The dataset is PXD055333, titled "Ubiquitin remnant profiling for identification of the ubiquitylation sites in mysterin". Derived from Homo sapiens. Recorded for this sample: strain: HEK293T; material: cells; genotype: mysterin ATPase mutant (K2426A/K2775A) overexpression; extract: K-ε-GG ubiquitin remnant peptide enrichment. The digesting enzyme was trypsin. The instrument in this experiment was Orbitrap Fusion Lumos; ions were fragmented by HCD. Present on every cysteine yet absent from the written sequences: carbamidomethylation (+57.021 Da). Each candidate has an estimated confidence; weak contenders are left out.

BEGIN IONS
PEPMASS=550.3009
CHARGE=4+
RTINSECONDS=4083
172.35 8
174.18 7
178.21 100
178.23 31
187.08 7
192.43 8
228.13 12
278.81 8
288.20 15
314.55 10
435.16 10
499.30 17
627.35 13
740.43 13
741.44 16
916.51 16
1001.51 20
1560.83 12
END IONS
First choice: KLQEQLMGAVVMEK[GG]PNIR
Posterior probability: 90%
Modifications: a diglycine remnant of ubiquitin on K14
Formula: C94H164N28O28S2
Theoretical neutral mass: 2197.1711 Da
Intensity explained: 33%
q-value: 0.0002
Source protein: Vacuolar protein sorting-associated protein 4A (VPS4A, Q9UN37)
Protein positions: 108-125
Residues whose order the peaks leave open: K1-Q5, M7-V11, M12-E13, P15-N16, I17-R18
Annotated peaks:
internal GAV	228.13
y2	288.20
y4	499.30
b5	627.35
b6	740.43
y5	741.44
y7	1001.51